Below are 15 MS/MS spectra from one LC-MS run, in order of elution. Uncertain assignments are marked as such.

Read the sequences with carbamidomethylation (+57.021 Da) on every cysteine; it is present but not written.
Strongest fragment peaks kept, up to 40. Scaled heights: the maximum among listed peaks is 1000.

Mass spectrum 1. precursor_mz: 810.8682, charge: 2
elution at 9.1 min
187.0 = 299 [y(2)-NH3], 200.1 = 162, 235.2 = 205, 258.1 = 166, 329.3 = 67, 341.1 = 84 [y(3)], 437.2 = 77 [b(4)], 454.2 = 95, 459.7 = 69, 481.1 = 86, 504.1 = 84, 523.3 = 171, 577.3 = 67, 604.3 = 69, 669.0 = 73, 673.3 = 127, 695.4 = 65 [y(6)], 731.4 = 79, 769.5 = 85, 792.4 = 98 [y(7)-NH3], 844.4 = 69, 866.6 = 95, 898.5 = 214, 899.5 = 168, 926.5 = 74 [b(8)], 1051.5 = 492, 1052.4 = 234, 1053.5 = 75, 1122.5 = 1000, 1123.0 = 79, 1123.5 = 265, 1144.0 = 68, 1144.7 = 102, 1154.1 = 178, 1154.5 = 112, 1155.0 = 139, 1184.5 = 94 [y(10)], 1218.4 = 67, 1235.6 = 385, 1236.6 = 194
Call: AVEHMEDNPAWHGK
Certainty: 90%
Molecular formula: C70H101N21O22S
Calculated monoisotopic mass: 1619.7151 Da
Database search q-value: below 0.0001
Neutral mass: 1619.722 Da
Order taken from the database: A1-H4, M5-N8, P9-W11, H12-K14

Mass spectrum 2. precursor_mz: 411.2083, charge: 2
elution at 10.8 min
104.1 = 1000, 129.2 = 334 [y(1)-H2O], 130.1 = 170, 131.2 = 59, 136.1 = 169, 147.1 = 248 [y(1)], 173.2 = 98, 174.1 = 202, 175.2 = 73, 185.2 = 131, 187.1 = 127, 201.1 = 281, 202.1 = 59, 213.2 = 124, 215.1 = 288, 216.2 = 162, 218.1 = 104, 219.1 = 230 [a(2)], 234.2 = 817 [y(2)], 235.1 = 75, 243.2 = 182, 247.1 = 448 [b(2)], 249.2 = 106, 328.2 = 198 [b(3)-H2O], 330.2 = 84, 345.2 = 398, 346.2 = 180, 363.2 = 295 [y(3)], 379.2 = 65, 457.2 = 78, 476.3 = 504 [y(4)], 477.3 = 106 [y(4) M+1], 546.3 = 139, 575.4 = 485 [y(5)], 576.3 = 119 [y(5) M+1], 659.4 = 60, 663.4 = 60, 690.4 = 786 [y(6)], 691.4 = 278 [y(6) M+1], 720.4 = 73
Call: MDVLESK
Certainty: 99%
Molecular formula: C34H60N8O13S
Calculated monoisotopic mass: 820.4001 Da
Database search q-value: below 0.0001
Neutral mass: 820.402 Da
Order taken from the database: none

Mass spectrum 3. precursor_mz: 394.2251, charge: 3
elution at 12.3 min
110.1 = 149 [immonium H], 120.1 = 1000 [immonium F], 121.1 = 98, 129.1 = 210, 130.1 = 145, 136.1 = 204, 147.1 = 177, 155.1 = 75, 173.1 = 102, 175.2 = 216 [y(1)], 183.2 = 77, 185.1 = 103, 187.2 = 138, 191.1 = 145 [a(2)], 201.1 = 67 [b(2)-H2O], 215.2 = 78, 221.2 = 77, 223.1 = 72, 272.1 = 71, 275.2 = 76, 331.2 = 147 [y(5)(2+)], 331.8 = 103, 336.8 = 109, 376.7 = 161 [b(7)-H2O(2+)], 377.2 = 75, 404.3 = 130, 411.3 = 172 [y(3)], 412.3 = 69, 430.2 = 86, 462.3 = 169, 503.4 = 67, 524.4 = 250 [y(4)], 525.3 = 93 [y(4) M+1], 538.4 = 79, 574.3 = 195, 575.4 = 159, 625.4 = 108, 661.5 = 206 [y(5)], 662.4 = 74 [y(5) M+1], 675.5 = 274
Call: FATTVHLVHR
Certainty: 90%
Molecular formula: C54H85N17O13
Calculated monoisotopic mass: 1179.6513 Da
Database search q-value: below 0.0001
Neutral mass: 1179.653 Da
Order taken from the database: F1-V5, V8-H9

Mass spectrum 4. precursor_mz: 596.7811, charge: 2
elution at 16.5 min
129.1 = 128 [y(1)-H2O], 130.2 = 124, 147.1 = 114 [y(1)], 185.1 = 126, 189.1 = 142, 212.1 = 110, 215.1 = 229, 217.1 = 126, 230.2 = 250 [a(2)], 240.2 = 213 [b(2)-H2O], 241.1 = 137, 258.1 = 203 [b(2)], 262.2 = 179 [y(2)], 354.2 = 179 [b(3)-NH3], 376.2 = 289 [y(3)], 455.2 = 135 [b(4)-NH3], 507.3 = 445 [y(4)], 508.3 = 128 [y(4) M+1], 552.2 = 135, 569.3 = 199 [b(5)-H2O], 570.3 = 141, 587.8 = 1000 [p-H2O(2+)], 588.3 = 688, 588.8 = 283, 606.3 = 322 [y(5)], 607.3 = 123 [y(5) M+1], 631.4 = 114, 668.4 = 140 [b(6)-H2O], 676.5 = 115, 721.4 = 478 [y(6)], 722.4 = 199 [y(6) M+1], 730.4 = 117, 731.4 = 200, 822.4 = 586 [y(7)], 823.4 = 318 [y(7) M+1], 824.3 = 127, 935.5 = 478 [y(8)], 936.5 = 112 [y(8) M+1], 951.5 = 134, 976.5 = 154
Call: QELTDVMNDK
Certainty: 99%
Molecular formula: C48H81N13O20S
Calculated monoisotopic mass: 1191.5442 Da
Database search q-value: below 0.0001
Neutral mass: 1191.548 Da
Order taken from the database: Q1-E2

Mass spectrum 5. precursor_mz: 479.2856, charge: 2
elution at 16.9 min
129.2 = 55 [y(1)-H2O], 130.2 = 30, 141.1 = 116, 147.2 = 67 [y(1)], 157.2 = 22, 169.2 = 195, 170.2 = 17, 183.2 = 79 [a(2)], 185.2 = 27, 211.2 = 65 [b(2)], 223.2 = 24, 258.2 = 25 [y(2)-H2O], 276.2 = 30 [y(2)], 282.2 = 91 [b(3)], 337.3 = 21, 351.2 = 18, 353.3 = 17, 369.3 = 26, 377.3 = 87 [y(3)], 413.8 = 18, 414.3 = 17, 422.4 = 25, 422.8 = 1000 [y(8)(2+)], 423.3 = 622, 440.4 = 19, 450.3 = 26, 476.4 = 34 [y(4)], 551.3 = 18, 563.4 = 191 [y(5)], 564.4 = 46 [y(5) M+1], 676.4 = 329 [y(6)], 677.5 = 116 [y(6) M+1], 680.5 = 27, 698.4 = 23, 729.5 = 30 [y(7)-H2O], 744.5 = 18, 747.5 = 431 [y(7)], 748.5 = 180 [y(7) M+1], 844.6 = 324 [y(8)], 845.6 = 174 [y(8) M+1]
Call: IPALSVTEK
Certainty: 99%
Molecular formula: C43H76N10O14
Calculated monoisotopic mass: 956.5542 Da
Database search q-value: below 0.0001
Neutral mass: 956.557 Da
Order taken from the database: none

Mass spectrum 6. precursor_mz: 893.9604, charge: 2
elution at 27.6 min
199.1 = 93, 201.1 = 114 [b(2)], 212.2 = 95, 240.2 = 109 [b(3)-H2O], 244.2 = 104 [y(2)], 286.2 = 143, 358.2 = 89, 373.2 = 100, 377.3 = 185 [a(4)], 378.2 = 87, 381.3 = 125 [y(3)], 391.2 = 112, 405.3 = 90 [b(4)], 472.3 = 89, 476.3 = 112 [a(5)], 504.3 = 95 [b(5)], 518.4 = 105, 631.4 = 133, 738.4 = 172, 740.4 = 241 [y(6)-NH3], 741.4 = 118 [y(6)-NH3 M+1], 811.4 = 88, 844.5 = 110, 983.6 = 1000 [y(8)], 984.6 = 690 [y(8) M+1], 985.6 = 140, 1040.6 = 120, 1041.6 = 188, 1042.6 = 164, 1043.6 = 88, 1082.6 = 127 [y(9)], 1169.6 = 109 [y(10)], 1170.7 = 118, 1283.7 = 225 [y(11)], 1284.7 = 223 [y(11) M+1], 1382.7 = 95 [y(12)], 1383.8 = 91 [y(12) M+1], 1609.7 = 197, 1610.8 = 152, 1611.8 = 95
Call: LSGFVNSVPEFTQHPK
Certainty: 99%
Molecular formula: C82H123N21O24
Calculated monoisotopic mass: 1785.9050 Da
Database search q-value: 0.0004
Neutral mass: 1785.906 Da
Order taken from the database: L1-S2, G3-F4, P9-Q13, P15-K16

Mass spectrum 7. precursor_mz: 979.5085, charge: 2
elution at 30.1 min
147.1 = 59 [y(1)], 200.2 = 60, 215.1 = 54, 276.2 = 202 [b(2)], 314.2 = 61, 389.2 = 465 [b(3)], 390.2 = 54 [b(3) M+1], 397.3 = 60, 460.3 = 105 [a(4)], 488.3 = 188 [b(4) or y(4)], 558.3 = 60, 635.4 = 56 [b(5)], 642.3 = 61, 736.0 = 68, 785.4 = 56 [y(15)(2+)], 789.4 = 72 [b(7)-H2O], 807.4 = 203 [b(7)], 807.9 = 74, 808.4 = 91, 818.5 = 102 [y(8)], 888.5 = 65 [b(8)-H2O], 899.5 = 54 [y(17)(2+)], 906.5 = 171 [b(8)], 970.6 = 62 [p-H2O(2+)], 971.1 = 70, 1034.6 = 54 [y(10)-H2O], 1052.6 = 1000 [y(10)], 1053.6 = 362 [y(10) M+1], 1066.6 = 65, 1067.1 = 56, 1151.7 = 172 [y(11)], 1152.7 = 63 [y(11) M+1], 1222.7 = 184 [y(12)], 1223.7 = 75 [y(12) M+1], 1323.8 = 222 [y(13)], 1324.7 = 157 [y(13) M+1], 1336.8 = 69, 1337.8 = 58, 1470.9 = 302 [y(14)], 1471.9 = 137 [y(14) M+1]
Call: CDLVFTAVPHGTATEIVK
Certainty: 99%
Molecular formula: C87H140N22O27S
Calculated monoisotopic mass: 1956.9979 Da
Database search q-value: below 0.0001
Neutral mass: 1957.002 Da
Order taken from the database: P9-H10, G11-V17

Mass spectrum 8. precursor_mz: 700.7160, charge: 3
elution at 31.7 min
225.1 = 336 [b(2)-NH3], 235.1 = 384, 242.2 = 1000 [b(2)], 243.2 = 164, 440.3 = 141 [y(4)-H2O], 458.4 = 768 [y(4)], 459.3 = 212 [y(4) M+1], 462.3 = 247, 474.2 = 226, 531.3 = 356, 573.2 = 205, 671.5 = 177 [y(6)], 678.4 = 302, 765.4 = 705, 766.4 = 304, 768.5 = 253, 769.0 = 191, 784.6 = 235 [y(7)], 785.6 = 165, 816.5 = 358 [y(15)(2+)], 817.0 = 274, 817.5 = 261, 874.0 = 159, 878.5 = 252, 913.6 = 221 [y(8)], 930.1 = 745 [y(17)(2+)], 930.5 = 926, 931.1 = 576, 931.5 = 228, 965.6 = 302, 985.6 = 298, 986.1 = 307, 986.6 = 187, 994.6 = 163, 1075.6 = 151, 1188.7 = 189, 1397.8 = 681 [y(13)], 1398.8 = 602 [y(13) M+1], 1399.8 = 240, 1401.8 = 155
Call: LQLNPHPAGQMELNVPTLK
Certainty: 90%
Molecular formula: C93H154N26O27S
Calculated monoisotopic mass: 2099.1197 Da
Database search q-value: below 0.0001
Neutral mass: 2099.126 Da
Order taken from the database: L1-Q2, L3-N4, P5-H6, P7-M11, N14-V15, P16-K19

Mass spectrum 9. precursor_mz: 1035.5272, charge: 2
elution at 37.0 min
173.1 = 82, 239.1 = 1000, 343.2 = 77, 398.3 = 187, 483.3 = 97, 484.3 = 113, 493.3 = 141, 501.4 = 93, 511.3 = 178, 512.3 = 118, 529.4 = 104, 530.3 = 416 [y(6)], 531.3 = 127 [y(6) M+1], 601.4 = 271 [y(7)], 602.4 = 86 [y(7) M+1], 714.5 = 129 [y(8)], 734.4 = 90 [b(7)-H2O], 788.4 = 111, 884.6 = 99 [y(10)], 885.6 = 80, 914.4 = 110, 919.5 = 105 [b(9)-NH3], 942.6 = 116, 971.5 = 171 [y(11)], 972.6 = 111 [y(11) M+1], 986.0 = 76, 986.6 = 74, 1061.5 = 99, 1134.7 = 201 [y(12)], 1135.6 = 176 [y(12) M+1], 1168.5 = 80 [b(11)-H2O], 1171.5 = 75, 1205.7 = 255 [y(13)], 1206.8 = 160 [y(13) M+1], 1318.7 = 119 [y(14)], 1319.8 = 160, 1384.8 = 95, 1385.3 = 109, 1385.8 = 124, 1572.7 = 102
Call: TTM[+15.9949]SDSLLAYSGIIAPSAAGK
Certainty: 90%
Molecular formula: C89H148N22O32S
Calculated monoisotopic mass: 2069.0351 Da
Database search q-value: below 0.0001
Neutral mass: 2069.040 Da
Order taken from the database: T1-L7, G12-I13, P16-K21

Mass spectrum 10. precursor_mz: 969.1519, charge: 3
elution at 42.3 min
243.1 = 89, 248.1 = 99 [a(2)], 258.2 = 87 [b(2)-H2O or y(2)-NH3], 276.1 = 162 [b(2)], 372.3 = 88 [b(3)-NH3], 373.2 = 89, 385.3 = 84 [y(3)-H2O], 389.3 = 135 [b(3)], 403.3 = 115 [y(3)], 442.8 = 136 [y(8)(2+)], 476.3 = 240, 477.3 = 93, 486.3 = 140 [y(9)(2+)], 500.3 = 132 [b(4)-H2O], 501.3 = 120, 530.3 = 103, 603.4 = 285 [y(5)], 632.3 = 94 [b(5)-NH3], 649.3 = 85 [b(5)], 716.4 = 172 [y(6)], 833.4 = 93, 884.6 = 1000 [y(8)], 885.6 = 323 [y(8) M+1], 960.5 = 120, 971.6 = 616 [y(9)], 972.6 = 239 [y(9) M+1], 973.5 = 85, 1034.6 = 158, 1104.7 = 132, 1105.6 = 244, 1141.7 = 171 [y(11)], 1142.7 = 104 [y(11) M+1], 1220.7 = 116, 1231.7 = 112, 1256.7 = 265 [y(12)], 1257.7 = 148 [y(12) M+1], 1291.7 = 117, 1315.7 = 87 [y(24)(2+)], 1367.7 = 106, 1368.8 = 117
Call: QFLEMMDKPDVDSIDGLSPAISIQQK
Certainty: 90%
Molecular formula: C126H205N31O43S2
Calculated monoisotopic mass: 2904.4249 Da
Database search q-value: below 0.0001
Neutral mass: 2904.434 Da
Order taken from the database: Q1-F2, E4-M5, M6-I14, G16-L17, P19-A20, S22-I23, Q24-K26

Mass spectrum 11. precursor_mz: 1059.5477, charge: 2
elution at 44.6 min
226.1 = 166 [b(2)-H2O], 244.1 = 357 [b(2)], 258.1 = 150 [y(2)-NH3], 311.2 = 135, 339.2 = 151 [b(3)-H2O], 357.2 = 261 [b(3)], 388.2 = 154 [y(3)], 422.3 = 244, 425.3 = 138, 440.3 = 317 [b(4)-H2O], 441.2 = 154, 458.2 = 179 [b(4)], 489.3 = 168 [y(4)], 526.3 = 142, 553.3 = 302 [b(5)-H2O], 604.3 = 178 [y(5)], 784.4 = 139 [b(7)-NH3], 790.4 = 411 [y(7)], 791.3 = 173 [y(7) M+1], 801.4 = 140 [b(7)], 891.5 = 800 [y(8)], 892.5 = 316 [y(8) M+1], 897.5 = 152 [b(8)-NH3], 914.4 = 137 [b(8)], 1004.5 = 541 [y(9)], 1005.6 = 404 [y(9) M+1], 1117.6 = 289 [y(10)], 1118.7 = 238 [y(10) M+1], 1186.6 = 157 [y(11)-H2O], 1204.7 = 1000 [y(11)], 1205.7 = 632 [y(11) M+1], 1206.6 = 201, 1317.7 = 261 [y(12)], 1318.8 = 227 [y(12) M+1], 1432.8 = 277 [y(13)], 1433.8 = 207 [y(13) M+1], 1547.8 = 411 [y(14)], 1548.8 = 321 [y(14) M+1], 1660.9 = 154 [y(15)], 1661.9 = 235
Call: ENLTLDDISLITGEDTIQK
Certainty: 99%
Molecular formula: C90H152N22O36
Calculated monoisotopic mass: 2117.0740 Da
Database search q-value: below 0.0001
Neutral mass: 2117.081 Da
Order taken from the database: E1-N2, G13-E14, I17-K19

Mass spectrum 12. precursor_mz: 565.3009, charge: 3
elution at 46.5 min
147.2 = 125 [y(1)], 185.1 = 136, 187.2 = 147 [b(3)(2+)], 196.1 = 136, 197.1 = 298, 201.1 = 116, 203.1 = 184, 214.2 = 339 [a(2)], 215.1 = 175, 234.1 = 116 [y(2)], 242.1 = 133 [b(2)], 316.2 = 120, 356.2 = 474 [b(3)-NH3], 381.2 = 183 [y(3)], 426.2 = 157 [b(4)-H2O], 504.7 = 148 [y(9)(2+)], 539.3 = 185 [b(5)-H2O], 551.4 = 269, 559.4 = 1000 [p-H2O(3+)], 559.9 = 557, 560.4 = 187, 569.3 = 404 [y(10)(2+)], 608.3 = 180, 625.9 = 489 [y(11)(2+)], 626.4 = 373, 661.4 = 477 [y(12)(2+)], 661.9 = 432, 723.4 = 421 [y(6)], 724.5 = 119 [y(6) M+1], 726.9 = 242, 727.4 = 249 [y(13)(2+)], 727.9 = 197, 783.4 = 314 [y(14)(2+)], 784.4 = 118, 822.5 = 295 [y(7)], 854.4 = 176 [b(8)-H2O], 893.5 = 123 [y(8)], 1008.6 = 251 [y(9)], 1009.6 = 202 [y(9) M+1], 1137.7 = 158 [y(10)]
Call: QLMALEDAVDKVFSK
Certainty: 99%
Molecular formula: C75H124N18O24S
Calculated monoisotopic mass: 1692.8757 Da
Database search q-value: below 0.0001
Neutral mass: 1692.881 Da
Order taken from the database: D10-V12

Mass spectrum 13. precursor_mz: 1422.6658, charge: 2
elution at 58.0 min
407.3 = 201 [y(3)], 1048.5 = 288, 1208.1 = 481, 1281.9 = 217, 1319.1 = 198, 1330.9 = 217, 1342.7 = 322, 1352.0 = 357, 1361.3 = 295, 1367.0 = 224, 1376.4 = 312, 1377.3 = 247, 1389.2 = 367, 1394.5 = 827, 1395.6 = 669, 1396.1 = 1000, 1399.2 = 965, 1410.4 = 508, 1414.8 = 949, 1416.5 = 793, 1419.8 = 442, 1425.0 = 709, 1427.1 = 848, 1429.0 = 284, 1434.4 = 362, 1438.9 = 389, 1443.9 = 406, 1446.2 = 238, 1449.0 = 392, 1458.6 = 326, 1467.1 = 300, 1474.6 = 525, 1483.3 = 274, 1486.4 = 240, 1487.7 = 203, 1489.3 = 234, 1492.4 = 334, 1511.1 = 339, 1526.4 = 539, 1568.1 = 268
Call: ETGSISLEDDLNDYVAEGVEAMVPYK
Certainty: 60%
Close rivals: something else 40%
Neutral mass: 2843.317 Da

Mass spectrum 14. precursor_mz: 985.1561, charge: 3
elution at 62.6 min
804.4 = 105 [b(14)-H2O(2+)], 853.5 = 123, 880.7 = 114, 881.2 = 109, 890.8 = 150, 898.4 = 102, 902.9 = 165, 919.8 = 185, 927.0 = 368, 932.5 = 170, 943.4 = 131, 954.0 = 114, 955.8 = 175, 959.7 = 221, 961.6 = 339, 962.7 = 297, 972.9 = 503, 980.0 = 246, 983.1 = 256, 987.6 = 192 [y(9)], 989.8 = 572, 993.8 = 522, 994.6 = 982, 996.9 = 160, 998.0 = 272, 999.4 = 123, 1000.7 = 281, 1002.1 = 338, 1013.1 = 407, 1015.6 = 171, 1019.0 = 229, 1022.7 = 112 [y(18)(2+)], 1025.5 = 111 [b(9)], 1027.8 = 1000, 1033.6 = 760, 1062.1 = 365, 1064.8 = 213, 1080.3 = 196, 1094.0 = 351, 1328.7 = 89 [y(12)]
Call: SQLTEM[+15.9949]GFDPQIFDNNLTEIEALLAK
Certainty: 60%
Close rivals: something else 40%
Neutral mass: 2952.446 Da

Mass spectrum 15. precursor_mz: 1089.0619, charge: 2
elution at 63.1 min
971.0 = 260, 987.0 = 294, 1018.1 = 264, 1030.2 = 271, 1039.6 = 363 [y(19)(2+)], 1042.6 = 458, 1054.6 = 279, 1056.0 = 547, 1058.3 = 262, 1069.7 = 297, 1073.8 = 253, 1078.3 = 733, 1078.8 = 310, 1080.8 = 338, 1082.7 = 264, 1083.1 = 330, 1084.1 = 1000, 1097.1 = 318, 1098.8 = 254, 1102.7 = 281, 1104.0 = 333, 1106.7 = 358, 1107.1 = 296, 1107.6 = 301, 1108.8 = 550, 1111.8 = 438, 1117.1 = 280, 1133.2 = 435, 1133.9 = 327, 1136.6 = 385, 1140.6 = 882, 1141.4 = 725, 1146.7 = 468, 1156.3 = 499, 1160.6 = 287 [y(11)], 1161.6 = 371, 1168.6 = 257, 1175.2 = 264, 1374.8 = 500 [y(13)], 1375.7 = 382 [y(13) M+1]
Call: VCPFDAITIVNLASELATDK
Certainty: 60%
Close rivals: something else 40%
Neutral mass: 2176.109 Da

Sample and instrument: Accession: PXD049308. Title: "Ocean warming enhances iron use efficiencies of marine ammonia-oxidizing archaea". Derived from Nitrosopumilus maritimus SCM1. Mid-exponential cells; proteins extracted by modified bead-beating method, trypsin digested; LC-MS/MS on Dionex nanoLC coupled to Thermo Orbitrap Fusion. Sample details: strain: SCM1; material: whole cells; medium: trace metal clean medium with 1 mM ammonia. Protein cleavage by trypsin. Acquisition instrument: Orbitrap Fusion. Fragments were measured at unit resolution, so match them within 0.5 m/z.